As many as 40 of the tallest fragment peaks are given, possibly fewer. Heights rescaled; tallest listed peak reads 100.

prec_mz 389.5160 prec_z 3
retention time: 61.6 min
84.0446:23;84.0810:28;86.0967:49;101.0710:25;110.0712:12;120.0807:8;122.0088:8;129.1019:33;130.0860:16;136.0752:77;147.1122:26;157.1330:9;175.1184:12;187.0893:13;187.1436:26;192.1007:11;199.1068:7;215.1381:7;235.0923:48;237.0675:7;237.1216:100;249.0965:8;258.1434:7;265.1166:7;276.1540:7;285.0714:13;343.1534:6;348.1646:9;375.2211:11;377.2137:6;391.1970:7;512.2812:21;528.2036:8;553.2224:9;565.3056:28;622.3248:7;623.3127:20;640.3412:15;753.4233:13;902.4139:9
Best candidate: TYC[Methylthio]LQHVEK, 99%
Modifications: methylthio (MMTS) blocking on C3
Chemical formula: C50H79N13O15S2
Theoretical neutral mass: 1165.5260 Da
Observed mass: 1165.526 Da
Stretches of unproven order: T1-Y2
Ion assignments: 237.1216 -> a2, 136.0752 -> imm Y, 86.0967 -> imm L/I, 129.1019 -> y1-H2O, 84.0810 -> imm K-NH3, 147.1122 -> y1, 101.0710 -> imm Q, 84.0446 -> imm E-H2O, 512.2812 -> y4, 623.3127 -> y5-NH3, 130.0860 -> y1-NH3, 640.3412 -> y5, 753.4233 -> y6, 110.0712 -> imm H, 375.2211 -> y3, 902.4139 -> y7, 528.2036 -> int C[Methylthio]LQH, 258.1434 -> y2-H2O, 276.1540 -> y2, 265.1166 -> b2, 622.3248 -> y5-H2O, 377.2137 -> y6++

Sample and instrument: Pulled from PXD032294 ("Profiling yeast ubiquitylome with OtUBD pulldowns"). Species sampled: Saccharomyces cerevisiae. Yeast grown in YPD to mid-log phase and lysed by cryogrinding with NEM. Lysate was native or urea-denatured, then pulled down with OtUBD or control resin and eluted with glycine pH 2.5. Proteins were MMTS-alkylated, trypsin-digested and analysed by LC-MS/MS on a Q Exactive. Cleavage enzyme: trypsin. The experiment used Q Exactive as its mass spectrometer.